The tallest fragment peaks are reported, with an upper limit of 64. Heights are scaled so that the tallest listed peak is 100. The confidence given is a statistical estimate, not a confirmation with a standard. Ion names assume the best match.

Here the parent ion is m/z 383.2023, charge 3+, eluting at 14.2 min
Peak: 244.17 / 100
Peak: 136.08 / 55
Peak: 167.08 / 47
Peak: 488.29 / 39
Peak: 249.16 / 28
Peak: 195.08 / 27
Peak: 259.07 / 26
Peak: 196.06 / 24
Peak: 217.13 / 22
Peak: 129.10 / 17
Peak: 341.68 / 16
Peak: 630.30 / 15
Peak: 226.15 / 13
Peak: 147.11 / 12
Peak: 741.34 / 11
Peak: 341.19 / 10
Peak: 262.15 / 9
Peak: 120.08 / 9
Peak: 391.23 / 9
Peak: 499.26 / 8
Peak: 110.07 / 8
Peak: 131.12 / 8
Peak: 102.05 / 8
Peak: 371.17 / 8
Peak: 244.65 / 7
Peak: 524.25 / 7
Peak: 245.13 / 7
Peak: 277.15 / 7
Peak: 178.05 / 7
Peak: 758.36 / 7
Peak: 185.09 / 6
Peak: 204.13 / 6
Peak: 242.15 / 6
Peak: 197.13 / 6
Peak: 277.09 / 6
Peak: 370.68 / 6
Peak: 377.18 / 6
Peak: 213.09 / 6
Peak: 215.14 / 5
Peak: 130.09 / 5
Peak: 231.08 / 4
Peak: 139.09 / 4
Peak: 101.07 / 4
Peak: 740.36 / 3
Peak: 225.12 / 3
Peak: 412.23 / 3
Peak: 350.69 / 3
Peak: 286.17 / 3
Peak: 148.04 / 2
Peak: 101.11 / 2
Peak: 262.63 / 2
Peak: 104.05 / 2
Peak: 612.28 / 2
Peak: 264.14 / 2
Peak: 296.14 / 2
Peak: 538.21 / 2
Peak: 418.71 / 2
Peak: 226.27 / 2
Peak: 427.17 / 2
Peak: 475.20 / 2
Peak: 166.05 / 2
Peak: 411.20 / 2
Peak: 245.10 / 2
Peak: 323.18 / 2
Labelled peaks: 147.11 y_1; 204.13 y_2; 341.19 y_3; 412.23 y_4; 499.26 y_5; 630.30 y_6; 758.36 y_7; 277.15 b_2; 129.10 y_1-18; 130.09 y_1-17; 323.18 y_3-18; 740.36 y_7-18; 741.34 y_7-17; 370.68 y_7-18^2+; 371.17 y_7-17^2+; 249.16 a_2; 296.14 int SAH; 427.17 int MSAH; 101.07 imm(Q); 101.11 imm(K); 104.05 imm(M); 110.07 imm(H); 136.08 imm(Y)
First choice: LYLQMSAHGK
Est. probability: 0.99
Elemental formula: C51H82N14O14S | Theoretical neutral mass: 1146.5856 Da | Error: -0.4 ppm | Explained intensity: 32% | Bond coverage: 8 of 9 | Measured neutral mass: 1146.585 Da | Order not fixed by the main ion series: L1-Y2

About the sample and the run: The proteins underwent trypsin digestion. The mass spectrometer used for acquisition was Orbitrap Exploris 480.